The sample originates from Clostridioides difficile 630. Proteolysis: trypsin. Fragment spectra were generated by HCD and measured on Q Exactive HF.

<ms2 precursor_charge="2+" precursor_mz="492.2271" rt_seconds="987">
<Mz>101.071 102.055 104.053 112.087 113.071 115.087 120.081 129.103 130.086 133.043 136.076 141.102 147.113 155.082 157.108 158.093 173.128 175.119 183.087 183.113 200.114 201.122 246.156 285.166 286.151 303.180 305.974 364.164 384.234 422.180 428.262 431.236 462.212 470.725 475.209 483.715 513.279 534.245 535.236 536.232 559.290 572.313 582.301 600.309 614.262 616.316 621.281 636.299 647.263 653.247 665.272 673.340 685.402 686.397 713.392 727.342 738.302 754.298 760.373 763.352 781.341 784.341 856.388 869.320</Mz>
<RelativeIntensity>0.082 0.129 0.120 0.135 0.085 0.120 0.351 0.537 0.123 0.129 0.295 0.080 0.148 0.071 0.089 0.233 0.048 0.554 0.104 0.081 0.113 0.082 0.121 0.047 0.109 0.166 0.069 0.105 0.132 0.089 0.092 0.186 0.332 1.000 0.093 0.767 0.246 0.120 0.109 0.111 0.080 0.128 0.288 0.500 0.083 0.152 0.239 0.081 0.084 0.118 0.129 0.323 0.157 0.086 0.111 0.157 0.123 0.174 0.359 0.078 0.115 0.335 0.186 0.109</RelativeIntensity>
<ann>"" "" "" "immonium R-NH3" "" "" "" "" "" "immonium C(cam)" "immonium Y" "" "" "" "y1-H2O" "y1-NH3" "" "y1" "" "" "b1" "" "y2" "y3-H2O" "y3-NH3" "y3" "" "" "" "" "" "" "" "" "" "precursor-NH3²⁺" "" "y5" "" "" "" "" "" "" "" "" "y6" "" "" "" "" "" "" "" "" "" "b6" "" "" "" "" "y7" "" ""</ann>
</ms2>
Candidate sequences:
- [Carbamyl]-RYSAC[Carbamidomethyl]GAR (prob. 85%)
- something else (prob. 15%)
Theoretical neutral mass: 982.4403 Da
Precursor error: -0.7 ppm
Backbone bonds with an ion: 6 of 7
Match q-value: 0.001
Species: Clostridioides difficile
Precursor neutral mass: 982.440 Da
Residues the ladder does not order: A4-C5